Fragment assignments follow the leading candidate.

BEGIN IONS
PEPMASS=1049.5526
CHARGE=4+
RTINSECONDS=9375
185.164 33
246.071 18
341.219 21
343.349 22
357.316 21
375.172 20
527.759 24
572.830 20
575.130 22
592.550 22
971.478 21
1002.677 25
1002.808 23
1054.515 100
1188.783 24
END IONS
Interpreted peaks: 1054.515 [y10] | 185.164 [a2] | 527.759 [y10^2+] | 341.219 [b3]
Peptide candidates:
1. VLQISDSNKVAM(+15.99)PADWPNNLLIKDHVIIPPANNVEDAK (confidence 60%)
Measured neutral mass: 4194.181 Da

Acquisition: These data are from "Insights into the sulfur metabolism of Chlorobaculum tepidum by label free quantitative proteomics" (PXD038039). The sample comes from Chlorobaculum tepidum TLS. Conditions of this sample: material: whole cell lysate; time: 40 hours post incubation. Proteolysis was carried out with trypsin. Note that fragmentation was by HCD.